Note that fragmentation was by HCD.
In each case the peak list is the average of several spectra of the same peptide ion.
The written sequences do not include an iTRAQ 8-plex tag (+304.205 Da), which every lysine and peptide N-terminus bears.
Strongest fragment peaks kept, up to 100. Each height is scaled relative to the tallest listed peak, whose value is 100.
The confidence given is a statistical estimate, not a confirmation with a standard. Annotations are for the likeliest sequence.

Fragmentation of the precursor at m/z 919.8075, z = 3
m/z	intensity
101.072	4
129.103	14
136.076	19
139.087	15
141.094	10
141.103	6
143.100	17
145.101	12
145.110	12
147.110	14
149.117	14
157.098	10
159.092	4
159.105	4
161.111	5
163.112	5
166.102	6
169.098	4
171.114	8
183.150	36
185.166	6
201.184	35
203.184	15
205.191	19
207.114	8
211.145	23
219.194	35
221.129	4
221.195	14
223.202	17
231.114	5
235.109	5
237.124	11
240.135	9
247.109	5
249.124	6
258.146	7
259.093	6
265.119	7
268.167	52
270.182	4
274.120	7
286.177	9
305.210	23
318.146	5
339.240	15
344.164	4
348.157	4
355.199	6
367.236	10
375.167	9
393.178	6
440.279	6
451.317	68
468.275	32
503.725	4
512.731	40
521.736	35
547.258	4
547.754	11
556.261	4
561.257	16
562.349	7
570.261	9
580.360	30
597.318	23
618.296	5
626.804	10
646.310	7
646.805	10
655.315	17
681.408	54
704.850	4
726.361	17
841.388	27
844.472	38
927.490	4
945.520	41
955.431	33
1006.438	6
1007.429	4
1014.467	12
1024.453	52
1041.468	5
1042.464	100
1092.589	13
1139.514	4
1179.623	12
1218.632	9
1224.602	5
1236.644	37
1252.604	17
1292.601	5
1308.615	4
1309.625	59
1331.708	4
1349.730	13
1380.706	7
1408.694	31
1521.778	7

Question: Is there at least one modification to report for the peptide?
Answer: No reportable modification.

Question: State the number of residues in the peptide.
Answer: 19 residues long.

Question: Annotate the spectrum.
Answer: {"y1+ +K": 451.317, "y2+ +E": 580.360, "y3+ +T": 681.408, "y4+ +Y": 844.472, "y5+ +T": 945.520, "y6+ +F": 1092.589, "y7+ +S": 1179.623, "y8+ +G": 1236.644, "y9+ +I": 1349.730, "b1+ +Y": 468.275, "b2+ +E": 597.318, "b3+ +E": 726.361, "b4+ +D": 841.388, "b5+ +N": 955.431, "b6+ +S": 1042.464, "b7+ +P": 1139.514, "b8+ +L": 1252.604, "b9+ +G": 1309.625, "b10+ +V": 1408.694, "b11+ +I": 1521.778, "y2-H2O+": 562.349, "y8-H2O+": 1218.632, "y9-H2O+": 1331.708, "b6-H2O+": 1024.453, "b9-NH3+": 1292.601, "a1+": 440.279, "a6+": 1014.467, "a8+": 1224.602, "a10+": 1380.706, "internal-GV-CO": 129.103, "internal-GV": 157.098, "internal-LG": 171.114, "internal-PL-CO": 183.150, "internal-SF-CO": 207.114, "internal-PL": 211.145, "internal-FT-CO": 221.129, "internal-FT-H2O": 231.114, "internal-SF": 235.109, "internal-TY-CO": 237.124, "internal-IGS-H2O": 240.135, "internal-TY-H2O": 247.109, "internal-FT": 249.124, "internal-IGS": 258.146, "internal-EE": 259.093, "internal-TY": 265.119, "internal-PLG": 268.167, "internal-LGV": 270.182, "internal-SPLG": 355.199, "internal-PLGV": 367.236, "internal-GSFT": 393.178, "Imm-Y": 136.076, "whole tag": 305.210}

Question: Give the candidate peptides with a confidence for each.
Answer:
1. YEEDNSPLGVIGSFTYTEK - 0.99

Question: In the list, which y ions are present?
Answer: y1, y2, y3, y4, y5, y6, y7, y8 and y9.